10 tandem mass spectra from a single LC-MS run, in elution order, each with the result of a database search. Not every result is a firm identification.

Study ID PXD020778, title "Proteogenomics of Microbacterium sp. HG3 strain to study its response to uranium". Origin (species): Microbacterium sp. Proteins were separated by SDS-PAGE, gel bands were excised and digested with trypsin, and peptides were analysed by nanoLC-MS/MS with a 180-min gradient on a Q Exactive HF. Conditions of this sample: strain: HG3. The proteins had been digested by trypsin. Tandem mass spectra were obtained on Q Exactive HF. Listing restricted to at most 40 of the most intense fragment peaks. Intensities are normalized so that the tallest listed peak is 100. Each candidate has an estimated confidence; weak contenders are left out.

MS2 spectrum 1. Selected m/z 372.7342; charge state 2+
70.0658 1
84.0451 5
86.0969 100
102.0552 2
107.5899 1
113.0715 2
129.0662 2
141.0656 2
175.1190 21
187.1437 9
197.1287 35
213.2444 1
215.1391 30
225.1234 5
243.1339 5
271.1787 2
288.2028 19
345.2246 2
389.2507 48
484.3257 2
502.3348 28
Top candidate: TLAGLAAK
Conf.: 0.60
What each peak is: 86.0969 imm. L/I, 129.0662 internal AG, 187.1437 a2, 197.1287 b2-H2O, 215.1391 b2, 271.1787 y3-H2O

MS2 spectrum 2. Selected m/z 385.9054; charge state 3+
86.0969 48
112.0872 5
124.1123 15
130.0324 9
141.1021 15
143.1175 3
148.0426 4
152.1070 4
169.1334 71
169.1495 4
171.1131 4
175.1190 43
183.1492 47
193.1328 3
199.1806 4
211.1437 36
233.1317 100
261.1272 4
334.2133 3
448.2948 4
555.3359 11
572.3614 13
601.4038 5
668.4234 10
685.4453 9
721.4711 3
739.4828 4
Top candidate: M(ox)IPLIGALRR
Conf.: 0.90
Precursor error: -1.2 ppm | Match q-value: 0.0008
What each peak is: 86.0969 imm. L/I, 112.0872 imm. R-NH3, 143.1175 internal IG-CO, 171.1131 internal IG, 175.1190 y1, 183.1492 internal IP-CO, 211.1437 internal IP, 233.1317 a2, 261.1272 b2, 448.2948 y8^2, 555.3359 y5-NH3, 572.3614 y5, 668.4234 y6-NH3, 685.4453 y6

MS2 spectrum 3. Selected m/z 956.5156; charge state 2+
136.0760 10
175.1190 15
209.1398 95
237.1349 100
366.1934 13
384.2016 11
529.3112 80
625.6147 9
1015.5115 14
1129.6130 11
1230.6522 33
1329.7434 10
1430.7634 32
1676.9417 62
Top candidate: HVFVTVTLGNTVDPASVR
Conf.: 0.90
Precursor error: -2.5 ppm | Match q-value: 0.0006
What each peak is: 175.1190 y1, 209.1398 a2, 237.1349 b2, 366.1934 b3-H2O, 384.2016 b3, 529.3112 y5, 1015.5115 y10

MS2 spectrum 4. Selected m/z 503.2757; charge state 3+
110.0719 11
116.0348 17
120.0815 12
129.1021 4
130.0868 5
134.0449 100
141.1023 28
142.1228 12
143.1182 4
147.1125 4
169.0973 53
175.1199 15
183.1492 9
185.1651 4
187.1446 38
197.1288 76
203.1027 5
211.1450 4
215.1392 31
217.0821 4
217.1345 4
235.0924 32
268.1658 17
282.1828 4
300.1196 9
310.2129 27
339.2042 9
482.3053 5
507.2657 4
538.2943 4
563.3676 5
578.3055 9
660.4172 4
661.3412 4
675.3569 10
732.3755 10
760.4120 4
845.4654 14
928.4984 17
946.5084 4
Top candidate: ITLPAVAQAHGLTTD
Conf.: 0.60
What each peak is: 110.0719 imm. H, 116.0348 y1-H2O, 134.0449 y1, 141.1023 internal PA-CO, 169.0973 internal PA, 183.1492 internal LP-CO, 187.1446 a2, 197.1288 b2-H2O, 203.1027 internal TT, 211.1450 internal LP, 215.1392 b2, 217.0821 y2-H2O, 235.0924 y2, 268.1658 internal PAV, 282.1828 internal LPA, 310.2129 b3-H2O, 339.2042 internal PAVA, 538.2943 internal PAVAQA

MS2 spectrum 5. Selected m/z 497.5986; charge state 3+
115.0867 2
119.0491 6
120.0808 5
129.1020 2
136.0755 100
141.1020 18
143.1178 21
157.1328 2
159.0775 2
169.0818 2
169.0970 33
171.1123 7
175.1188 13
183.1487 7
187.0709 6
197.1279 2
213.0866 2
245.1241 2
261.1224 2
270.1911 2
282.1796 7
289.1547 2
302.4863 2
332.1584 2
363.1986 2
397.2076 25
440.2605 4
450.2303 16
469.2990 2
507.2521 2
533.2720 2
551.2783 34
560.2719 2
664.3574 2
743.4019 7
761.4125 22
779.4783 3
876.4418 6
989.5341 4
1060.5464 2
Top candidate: GLYPAIDPLTSTSR
Conf.: 0.99
Precursor error: -2.5 ppm | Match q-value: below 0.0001
What each peak is: 136.0755 imm. Y, 141.1020 internal PA-CO, 143.1178 a2, 169.0970 internal PA, 171.1123 b2, 175.1188 y1, 213.0866 internal DP, 245.1241 y2-NH3, 261.1224 internal YP, 282.1796 internal PAI, 332.1584 internal YPA, 363.1986 y3, 397.2076 internal PAID, 450.2303 y4, 533.2720 y5-H2O, 551.2783 y5, 664.3574 y6, 743.4019 y7-H2O, 761.4125 y7, 876.4418 y8, 989.5341 y9

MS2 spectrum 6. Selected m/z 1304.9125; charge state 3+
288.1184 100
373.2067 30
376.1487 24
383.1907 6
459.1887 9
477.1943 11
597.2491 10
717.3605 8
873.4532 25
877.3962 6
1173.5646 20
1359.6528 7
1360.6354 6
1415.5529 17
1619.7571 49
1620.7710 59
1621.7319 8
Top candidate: TEGLPDYTPPSDADSM(ox)GGGESNVPYWGQDGVHEIYR
Conf.: 0.60
What each peak is: 288.1184 b3, 376.1487 internal PDY, 383.1907 b4-H2O, 477.1943 internal PDYT, 717.3605 y5, 873.4532 y7, 877.3962 b8, 1173.5646 y10, 1359.6528 y11, 1619.7571 y13, 1620.7710 y13+i

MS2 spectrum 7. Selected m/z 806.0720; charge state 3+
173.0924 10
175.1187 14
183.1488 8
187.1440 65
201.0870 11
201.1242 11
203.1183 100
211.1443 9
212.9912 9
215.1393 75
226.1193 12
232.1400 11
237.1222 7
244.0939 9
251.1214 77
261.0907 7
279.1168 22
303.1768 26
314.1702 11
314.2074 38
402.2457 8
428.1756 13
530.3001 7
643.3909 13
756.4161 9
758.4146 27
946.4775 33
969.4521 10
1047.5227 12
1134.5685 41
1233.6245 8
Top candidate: TLVVDLDPQSDVSTGMDIQVAGR
Conf.: 0.99
Precursor error: -0.4 ppm | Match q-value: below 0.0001
What each peak is: 175.1187 y1, 187.1440 a2, 215.1393 b2, 226.1193 internal PQ, 232.1400 y2, 303.1768 y3, 314.1702 internal VVD, 314.2074 b3, 402.2457 y4, 428.1756 internal DPQS, 530.3001 y5, 643.3909 y6, 756.4161 b7, 758.4146 y7, 946.4775 y9, 1047.5227 y10, 1233.6245 y12

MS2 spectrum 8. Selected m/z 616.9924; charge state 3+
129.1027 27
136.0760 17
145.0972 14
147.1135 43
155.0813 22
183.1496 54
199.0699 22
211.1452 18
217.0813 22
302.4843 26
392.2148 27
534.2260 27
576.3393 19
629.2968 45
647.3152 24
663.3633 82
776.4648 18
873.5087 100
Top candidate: M(ox)TVADIISEPLSAIGTSK
Conf.: 0.90
Precursor error: +0.2 ppm | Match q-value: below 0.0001
What each peak is: 129.1027 y1-H2O, 147.1135 y1, 183.1496 internal PL-CO, 211.1452 internal PL, 217.0813 internal SE, 392.2148 y4, 534.2260 b5, 576.3393 y6, 629.2968 b6-H2O, 647.3152 b6, 663.3633 y7, 776.4648 y8, 873.5087 y9

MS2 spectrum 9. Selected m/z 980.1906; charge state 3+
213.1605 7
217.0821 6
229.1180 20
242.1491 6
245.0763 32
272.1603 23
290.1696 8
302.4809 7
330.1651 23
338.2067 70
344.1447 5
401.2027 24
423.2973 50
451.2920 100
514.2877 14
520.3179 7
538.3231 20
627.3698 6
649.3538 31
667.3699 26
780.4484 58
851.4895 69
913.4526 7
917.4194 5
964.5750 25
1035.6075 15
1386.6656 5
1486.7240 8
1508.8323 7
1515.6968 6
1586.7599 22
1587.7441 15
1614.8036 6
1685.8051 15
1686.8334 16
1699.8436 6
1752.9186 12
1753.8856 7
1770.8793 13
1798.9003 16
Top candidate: (pyro)-QILISELALAEKTDEDKAGALLDEVLAS
Conf.: 0.90
Precursor error: +2.2 ppm | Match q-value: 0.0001
What each peak is: 213.1605 internal VL, 217.0821 internal SE, 229.1180 internal LD, 242.1491 internal GAL, 245.0763 internal DE, 272.1603 y3-H2O, 290.1696 y3, 330.1651 internal ISE, 338.2067 b3, 344.1447 internal DEV, 401.2027 internal SELA, 423.2973 a4, 451.2920 b4, 520.3179 b5-H2O, 538.3231 b5, 649.3538 b6-H2O, 667.3699 b6, 780.4484 b7, 851.4895 b8, 964.5750 b9, 1035.6075 b10, 1508.8323 b14, 1752.9186 b16

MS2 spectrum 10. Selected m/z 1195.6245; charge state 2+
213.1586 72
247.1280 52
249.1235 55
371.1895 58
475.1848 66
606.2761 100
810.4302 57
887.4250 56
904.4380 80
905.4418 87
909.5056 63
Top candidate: EFTDLINALAEPLSQLTSTVLD
Conf.: 0.60
What each peak is: 213.1586 internal VL, 247.1280 y2, 249.1235 a2, 475.1848 b4-H2O, 606.2761 b5, 887.4250 b8-NH3, 904.4380 b8, 905.4418 b8+i